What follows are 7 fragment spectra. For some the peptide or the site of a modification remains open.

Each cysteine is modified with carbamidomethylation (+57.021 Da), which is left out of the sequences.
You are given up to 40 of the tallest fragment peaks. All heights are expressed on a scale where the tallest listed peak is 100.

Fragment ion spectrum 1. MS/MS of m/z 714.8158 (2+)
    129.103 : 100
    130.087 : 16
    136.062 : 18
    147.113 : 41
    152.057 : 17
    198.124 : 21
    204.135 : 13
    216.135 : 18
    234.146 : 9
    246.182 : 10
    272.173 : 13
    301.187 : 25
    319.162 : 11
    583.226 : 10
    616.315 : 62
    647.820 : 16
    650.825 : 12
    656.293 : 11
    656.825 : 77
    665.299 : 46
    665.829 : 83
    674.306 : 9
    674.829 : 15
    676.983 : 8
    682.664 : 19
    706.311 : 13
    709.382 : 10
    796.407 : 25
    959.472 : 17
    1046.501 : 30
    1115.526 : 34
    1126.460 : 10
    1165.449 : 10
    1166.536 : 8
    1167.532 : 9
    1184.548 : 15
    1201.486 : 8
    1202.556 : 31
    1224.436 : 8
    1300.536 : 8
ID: KSS[Phospho]SYSSSSTTVK
Est. probability: 0.65
Other possibilities: KSSS[Phospho]YSSSSTTVK, 0.30
Observed mass: 1427.617 Da
Assignments for the leading candidate:
mz,ion
147.113,y1
246.182,y2
709.382,y7
796.407,y8
959.472,y9
1046.501,y10
1300.536,y12
216.135,b2
129.103,y1-H2O
130.087,y1-NH3
1115.526,y11-H3PO4
1202.556,y12-H3PO4
198.124,b2-H2O
1165.449,b11-H2O
583.226,b11-H2O^2
1184.548,b12-H3PO4
665.829,parent-H3PO4^2
706.311,parent-NH3^2

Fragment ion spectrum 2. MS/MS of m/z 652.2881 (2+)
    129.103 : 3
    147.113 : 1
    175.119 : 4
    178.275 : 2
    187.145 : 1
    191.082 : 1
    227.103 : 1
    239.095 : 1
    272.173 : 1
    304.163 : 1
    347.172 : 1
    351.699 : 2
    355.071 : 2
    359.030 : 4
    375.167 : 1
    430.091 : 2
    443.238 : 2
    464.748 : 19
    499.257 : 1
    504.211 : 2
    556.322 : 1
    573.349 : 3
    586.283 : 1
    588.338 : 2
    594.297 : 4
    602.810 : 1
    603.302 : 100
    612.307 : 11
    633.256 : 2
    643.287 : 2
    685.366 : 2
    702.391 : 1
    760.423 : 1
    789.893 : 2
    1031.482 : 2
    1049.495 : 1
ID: unknown
Observed mass: 1302.562 Da

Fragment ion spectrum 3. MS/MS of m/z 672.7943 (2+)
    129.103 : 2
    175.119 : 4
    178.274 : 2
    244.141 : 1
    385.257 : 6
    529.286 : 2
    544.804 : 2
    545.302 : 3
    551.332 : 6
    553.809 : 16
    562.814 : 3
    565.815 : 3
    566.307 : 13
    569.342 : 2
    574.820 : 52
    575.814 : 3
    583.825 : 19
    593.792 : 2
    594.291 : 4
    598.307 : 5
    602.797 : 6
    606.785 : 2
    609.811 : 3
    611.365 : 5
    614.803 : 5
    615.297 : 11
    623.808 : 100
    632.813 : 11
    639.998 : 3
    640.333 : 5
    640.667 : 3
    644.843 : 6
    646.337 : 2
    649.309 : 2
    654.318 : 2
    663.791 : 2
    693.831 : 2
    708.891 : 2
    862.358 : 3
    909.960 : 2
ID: no confident match
Observed mass: 1343.574 Da

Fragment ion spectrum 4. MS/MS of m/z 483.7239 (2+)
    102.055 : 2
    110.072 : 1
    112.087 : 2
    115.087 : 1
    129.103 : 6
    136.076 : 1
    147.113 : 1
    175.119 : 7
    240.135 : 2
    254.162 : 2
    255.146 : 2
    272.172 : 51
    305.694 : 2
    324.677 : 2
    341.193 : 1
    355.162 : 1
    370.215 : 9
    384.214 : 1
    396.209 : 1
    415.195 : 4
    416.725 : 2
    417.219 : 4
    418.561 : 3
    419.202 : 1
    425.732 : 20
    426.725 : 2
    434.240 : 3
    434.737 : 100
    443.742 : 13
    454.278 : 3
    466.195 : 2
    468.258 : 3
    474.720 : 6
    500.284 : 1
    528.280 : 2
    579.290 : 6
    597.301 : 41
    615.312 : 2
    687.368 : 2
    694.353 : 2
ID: AQIGGTS[Phospho]PR
Est. probability: 0.98
Monoisotopic mass: 965.4332 Da
Intensity explained: 71%
Observed mass: 965.433 Da
Assignments:
mz,ion
175.119,y1
272.172,y2
370.215,b4
528.280,b6
254.162,y2-H2O
255.146,y2-NH3
341.193,y3-H3PO4
597.301,b7-H3PO4
694.353,b8-H3PO4
500.284,a6
434.737,parent-H3PO4^2
474.720,parent-H2O^2
112.087,immonium R-NH3

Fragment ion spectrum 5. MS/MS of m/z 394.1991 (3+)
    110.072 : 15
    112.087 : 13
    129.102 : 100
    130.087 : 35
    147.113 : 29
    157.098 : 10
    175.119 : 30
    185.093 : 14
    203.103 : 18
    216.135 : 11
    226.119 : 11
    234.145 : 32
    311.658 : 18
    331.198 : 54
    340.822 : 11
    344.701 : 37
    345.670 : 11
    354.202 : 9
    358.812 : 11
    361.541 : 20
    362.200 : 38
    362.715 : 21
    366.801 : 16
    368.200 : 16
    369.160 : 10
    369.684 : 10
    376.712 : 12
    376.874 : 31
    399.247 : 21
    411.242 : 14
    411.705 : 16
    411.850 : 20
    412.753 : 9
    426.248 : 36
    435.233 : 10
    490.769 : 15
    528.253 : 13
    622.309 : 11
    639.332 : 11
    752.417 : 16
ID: GGRKS[Phospho]GNLPSK
Est. probability: 0.99
Monoisotopic mass: 1179.5761 Da
Intensity explained: 45%
Observed mass: 1179.575 Da
Assignments:
mz,ion
147.113,y1
234.145,y2
331.198,y3
399.247,b4
369.160,b7^2
129.102,y1-H2O
130.087,y1-NH3
216.135,y2-H2O
157.098,y3-H2O^2
639.332,b7-H3PO4
752.417,b8-H3PO4
376.712,b8-H3PO4^2
361.541,parent-H3PO4^3
112.087,immonium R-NH3

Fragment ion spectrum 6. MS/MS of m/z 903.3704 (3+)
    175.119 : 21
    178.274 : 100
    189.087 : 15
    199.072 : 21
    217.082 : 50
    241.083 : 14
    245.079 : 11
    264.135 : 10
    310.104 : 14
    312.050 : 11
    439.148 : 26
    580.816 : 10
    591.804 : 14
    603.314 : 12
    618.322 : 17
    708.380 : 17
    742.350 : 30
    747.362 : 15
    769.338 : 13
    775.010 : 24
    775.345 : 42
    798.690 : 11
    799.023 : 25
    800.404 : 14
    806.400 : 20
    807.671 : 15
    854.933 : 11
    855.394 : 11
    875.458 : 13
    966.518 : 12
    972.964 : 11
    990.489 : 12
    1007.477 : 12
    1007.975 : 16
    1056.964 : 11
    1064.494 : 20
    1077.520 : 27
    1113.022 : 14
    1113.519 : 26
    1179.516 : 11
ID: SEAPNS[Phospho]SEEDS[Phospho]PIKSDKESVEQR
Est. probability: 0.80
Other possibilities: SEAPNSS[Phospho]EEDS[Phospho]PIKSDKESVEQR, 0.10; S[Phospho]EAPNSSEEDS[Phospho]PIKSDKESVEQR, 0.05
Observed mass: 2707.089 Da
Assignments for the leading candidate:
mz,ion
175.119,y1
618.322,y5
747.362,y6
875.458,y7
990.489,y8
1077.520,y9
603.314,y10^2
708.380,y12^2
807.671,y20^3
217.082,b2
800.404,y14-H3PO4^2
972.964,y17-H3PO4^2
199.072,b2-H2O
189.087,a2

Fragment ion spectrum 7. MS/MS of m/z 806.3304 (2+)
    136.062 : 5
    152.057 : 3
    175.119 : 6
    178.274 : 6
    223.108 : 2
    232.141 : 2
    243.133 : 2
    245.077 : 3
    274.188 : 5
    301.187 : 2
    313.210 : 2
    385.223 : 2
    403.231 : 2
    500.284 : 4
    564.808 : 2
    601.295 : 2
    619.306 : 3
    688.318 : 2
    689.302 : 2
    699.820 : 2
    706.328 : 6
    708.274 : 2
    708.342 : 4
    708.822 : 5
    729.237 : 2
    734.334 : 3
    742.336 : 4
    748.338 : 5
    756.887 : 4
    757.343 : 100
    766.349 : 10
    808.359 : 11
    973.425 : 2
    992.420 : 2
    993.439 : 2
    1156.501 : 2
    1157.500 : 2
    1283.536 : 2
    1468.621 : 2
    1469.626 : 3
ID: no peptide assigned
Observed mass: 1610.646 Da

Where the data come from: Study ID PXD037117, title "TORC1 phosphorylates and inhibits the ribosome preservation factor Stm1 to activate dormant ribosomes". The study's record names Saccharomyces cerevisiae and Homo sapiens. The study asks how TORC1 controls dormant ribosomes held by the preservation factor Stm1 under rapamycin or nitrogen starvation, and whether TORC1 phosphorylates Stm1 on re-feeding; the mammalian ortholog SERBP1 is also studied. The instrument in this experiment was Orbitrap Fusion Lumos.